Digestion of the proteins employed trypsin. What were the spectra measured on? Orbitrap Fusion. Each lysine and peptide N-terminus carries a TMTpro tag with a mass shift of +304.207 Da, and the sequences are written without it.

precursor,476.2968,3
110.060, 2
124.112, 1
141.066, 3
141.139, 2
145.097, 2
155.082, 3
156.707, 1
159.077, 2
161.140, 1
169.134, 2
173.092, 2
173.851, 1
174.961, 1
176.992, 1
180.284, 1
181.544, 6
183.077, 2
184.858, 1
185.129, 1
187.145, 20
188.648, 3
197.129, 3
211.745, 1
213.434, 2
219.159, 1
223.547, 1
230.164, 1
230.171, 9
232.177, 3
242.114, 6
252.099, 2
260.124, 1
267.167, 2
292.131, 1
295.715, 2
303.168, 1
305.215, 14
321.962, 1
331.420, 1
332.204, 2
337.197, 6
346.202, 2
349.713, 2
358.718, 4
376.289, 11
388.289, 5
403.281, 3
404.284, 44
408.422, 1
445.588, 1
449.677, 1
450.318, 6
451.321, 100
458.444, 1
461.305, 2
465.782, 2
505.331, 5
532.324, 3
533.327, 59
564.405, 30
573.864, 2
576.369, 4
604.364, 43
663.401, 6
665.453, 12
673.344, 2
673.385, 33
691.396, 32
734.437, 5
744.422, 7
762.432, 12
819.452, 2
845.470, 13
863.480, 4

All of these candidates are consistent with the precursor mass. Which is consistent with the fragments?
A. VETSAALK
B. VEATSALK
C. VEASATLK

Best fit: C
Ion types: b and y; matched: 5 for A, 6 for B and 9 for C.

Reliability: 0.99
Peak identities:
m/z 451.321: y1
m/z 533.327: b2
m/z 404.284: b1
m/z 604.364: b3
m/z 673.385: b4-18
m/z 691.396: b4
m/z 564.405: y2
m/z 305.215: cleaved tag
m/z 845.470: b6-18
m/z 665.453: y3
m/z 762.432: b5
m/z 376.289: a1
m/z 744.422: b5-18
m/z 242.114: internal-SAT-18
m/z 663.401: a4
m/z 734.437: a5
m/z 505.331: a2
m/z 576.369: a3
m/z 863.480: b6
m/z 155.082: internal-AT-18
m/z 141.066: internal-AS-18
m/z 159.077: internal-AS
m/z 173.092: internal-AT
m/z 145.097: internal-AT-28
m/z 260.124: internal-SAT